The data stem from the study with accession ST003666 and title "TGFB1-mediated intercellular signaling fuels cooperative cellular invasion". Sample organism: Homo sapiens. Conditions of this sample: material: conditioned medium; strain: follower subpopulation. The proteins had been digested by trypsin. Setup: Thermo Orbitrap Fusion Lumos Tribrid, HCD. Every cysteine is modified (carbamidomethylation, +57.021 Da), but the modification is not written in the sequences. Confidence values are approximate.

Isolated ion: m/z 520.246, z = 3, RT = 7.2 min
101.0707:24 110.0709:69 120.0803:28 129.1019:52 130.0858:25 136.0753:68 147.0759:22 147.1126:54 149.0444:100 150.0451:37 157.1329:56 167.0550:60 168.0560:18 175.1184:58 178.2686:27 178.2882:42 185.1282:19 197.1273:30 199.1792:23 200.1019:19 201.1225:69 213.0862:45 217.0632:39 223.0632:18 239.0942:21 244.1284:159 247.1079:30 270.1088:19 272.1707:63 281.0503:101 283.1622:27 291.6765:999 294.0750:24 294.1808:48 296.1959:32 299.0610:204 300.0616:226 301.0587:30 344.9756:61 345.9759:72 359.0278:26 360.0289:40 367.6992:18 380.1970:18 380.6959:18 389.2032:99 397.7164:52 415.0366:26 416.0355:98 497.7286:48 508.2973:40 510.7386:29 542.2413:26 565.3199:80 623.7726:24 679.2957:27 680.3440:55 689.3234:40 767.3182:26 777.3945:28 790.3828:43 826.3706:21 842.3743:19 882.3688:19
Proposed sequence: LAQYDAAHHEEFK
Confidence: highly likely, 90%
Modifications: none
Chemical formula: C70H99N19O22
Calculated mass: 1557.7212 Da
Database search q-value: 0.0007
Source protein: Nucleobindin-1 (NUCB1, Q02818)
Observed mass: 1557.716 Da
Order not shown by the fragments: L1-A2, D5-H8, H9-E11
Peak annotations:
101.0707: immonium Q
110.0709: immonium H
120.0803: immonium F
129.1019: y1-H2O
130.0858: y1-NH3
136.0753: immonium Y
147.1126: y1
157.1329: a2
185.1282: b2
294.1808: y2
542.2413: y9 2+
623.7726: y10 2+
679.2957: y11-NH3 2+
689.3234: y5